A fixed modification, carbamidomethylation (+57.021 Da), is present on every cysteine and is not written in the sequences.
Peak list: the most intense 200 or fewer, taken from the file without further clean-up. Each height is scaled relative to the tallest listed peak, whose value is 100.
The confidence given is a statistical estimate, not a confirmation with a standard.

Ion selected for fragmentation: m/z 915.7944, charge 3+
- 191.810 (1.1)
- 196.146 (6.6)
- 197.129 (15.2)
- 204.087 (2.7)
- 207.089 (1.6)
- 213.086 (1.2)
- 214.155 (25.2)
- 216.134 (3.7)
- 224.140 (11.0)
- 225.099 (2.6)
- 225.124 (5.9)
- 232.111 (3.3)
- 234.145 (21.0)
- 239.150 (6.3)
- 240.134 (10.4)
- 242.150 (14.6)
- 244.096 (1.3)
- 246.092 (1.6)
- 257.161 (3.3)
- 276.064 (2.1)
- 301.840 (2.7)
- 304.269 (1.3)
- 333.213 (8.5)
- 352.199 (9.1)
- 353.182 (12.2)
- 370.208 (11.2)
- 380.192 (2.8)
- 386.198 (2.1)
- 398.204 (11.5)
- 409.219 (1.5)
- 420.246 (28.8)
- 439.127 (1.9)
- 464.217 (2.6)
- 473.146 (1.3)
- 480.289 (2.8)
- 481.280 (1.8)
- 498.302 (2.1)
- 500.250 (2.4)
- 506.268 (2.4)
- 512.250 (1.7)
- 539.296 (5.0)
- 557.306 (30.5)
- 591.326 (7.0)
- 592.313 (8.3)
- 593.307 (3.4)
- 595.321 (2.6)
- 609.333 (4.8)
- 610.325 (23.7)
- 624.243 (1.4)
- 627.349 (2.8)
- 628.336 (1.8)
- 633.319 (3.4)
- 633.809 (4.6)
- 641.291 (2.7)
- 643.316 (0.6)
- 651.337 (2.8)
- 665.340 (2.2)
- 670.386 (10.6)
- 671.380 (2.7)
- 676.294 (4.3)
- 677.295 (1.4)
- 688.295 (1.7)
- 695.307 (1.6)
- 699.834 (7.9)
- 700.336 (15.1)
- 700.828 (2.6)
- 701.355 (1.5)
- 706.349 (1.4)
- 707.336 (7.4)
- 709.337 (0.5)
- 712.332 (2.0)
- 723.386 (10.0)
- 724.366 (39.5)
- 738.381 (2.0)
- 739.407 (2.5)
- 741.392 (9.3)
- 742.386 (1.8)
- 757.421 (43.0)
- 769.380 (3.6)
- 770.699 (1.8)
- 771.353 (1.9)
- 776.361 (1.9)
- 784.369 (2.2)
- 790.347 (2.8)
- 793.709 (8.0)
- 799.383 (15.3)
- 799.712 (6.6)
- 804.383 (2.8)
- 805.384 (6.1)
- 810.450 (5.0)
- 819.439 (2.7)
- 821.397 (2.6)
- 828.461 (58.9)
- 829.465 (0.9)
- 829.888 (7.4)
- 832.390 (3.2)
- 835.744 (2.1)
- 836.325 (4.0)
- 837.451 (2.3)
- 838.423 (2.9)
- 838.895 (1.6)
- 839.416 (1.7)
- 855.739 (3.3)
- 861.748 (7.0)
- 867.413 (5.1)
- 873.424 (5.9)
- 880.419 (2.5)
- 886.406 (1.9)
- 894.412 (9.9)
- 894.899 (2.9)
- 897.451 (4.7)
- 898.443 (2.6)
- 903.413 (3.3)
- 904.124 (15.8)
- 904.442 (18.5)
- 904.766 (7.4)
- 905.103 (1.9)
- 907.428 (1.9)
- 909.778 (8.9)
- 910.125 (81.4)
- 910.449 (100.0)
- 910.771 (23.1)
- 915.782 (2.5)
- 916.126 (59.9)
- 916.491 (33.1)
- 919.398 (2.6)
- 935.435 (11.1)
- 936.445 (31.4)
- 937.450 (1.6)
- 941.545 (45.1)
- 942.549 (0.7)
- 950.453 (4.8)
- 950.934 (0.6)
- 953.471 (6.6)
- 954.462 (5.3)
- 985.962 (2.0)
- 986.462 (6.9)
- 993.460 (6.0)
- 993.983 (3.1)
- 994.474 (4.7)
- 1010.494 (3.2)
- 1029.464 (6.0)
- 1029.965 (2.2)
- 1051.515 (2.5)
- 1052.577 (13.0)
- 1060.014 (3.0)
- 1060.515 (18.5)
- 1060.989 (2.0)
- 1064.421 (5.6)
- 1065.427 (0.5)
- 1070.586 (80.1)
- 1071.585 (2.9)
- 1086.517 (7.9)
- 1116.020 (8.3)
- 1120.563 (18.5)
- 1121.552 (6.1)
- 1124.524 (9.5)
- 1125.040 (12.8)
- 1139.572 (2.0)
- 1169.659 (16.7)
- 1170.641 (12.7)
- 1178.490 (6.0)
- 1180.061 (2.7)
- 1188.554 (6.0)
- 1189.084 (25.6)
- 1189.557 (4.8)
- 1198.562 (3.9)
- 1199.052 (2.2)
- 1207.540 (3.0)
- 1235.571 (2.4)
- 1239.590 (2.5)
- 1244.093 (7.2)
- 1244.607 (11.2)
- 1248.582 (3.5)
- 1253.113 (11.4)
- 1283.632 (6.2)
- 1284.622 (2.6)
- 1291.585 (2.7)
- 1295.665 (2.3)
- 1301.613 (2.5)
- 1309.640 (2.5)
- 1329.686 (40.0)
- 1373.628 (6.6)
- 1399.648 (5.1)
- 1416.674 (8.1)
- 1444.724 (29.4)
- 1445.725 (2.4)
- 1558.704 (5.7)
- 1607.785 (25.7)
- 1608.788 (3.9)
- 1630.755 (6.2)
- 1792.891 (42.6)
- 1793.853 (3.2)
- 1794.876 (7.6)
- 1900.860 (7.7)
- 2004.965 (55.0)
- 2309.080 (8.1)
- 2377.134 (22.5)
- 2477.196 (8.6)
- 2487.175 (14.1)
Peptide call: QLQKENPDGKYDCVELASLHSVSK - 90%
Elemental formula: C117H189N33O41S
Calculated mass: 2744.3439 Da
Cleavages seen: 21 of 23
Protein match: Glutamate pyruvate transaminase (SMACR_06144, A0A8S8ZJI5)
Position in protein: 284-307
Taxon: Sordaria macrospora
Fragment annotation: 207.089 = HS-H2O internal, 213.086 = PD internal, 214.155 = a2, 216.134 = y2-H2O, 224.140 = b2-H2O, 225.099 = HS internal, 225.124 = b2-NH3, 234.145 = y2, 242.150 = b2, 257.161 = QK internal, 276.064 = DC internal, 333.213 = y3, 352.199 = b3-H2O, 353.182 = b3-NH3, 370.208 = b3, 398.204 = PDGK internal, 409.219 = ASLH internal, 420.246 = y4, 439.127 = YDC internal, 464.217 = DGKY internal, 480.289 = b4-H2O, 481.280 = b4-NH3, 498.302 = b4, 500.250 = QKEN internal, 539.296 = y5-H2O, 557.306 = y5, 609.333 = b5-H2O, 610.325 = b5-NH3, 627.349 = b5, 651.337 = b11^2+, 665.340 = y12^2+, 670.386 = y6, 676.294 = PDGKYD internal, 677.295 = PDGKYD internal M+1, 699.834 = b12-H2O^2+, 700.336 = b12-NH3^2+, 723.386 = b6-H2O, 724.366 = b6-NH3, 739.407 = y7-H2O, 741.392 = b6, 757.421 = y7, 804.383 = y14^2+, 810.450 = y8-H2O, 828.461 = y8, 829.465 = y8 M+1, 829.888 = b14-NH3^2+, 894.412 = b15-NH3^2+, 909.778 = precursor-H2O^3+, 910.125 = precursor-NH3^3+, 936.445 = b8-NH3, 937.450 = b8-NH3 M+1, 941.545 = y9, 942.549 = y9 M+1, 950.453 = b16-H2O^2+, 950.934 = b16-NH3^2+, 953.471 = b8, 954.462 = y17^2+, 985.962 = b17-H2O^2+, 986.462 = b17-NH3^2+, 993.460 = b9-NH3, 993.983 = y18-H2O^2+, 1010.494 = b9, 1052.577 = y10-H2O, 1060.014 = y19^2+, 1070.586 = y10, 1071.585 = y10 M+1, 1086.517 = b19-NH3^2+, 1116.020 = y20-NH3^2+, 1120.563 = b10-H2O, 1121.552 = b10-NH3, 1124.524 = y20^2+, 1169.659 = y11, 1180.061 = y21-NH3^2+, 1198.562 = b21-NH3^2+, 1244.093 = y22-NH3^2+, 1283.632 = b11-H2O, 1329.686 = y12, 1399.648 = b12-NH3, 1416.674 = b12, 1444.724 = y13, 1445.725 = y13 M+1, 1558.704 = b13-H2O, 1607.785 = y14, 1608.788 = y14 M+1, 1792.891 = y16, 1900.860 = b16-NH3, 2004.965 = y18, 2309.080 = b20-NH3, 2487.175 = y22-NH3

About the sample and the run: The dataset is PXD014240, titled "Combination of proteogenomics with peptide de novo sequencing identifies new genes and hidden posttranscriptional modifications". Taxon: Sordaria macrospora. Sample conditions: strain: R19027 (wild type); genotype: wild type; genome: PRJNA391581; material: mycelium; time: 7 days; medium: BMM liquid medium; method: trypsin digestion, pH 8. The proteins underwent trypsin digestion.